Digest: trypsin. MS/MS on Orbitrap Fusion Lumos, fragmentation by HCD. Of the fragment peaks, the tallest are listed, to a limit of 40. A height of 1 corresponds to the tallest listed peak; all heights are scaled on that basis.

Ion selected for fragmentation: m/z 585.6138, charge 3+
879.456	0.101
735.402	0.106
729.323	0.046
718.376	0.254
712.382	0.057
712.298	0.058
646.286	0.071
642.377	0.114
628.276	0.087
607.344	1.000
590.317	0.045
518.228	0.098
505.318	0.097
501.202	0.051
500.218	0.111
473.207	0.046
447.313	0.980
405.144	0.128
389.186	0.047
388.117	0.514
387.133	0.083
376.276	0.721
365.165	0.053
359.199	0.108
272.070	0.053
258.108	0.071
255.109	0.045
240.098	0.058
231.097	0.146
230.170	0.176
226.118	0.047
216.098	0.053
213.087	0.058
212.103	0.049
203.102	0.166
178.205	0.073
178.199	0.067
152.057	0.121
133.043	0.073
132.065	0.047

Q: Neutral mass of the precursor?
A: Using (m/z − 1.00728) × 3, the mass is 1753.820 Da.

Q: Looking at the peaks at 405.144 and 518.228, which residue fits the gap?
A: That is a gap of 113.084, so it matches leucine or isoleucine (L/I) (residue mass 113.084).

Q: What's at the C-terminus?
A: Lysine, K.

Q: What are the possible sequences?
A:
1. QEM[+15.9949]LQTEGSQC[+57.0215]AK[+229.1629] - confident, 99%

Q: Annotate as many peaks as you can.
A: 133.04 (immonium C(cam)), 203.10 (int TE-CO), 213.09 (int TE-H2O), 216.10 (int SQ), 230.17 (tag ion), 231.10 (int TE), 240.10 (b2-H2O+), 258.11 (b2+), 376.28 (y1+), 387.13 (b3-H2O+), 388.12 (b3-NH3+), 389.19 (int M[+15.9949]LQ), 405.14 (b3+), 447.31 (y2+), 500.22 (b4-H2O+), 501.20 (b4-NH3+), 518.23 (b4+), 590.32 (y3-NH3+), 607.34 (y3+), 628.28 (b5-H2O+), 646.29 (b5+), 718.38 (y4-NH3+), 729.32 (b6-H2O+), 735.40 (y4+), 879.46 (y6+)

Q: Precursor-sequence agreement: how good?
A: Expected m/z 585.6132; deviation +1.0 ppm.

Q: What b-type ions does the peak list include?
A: b2, b3, b4 and b5.

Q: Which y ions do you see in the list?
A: y1, y2, y3, y4 and y6.

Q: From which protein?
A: V-type proton ATPase subunit H (Atp6v1h, Q8BVE3), residues 63 to 75.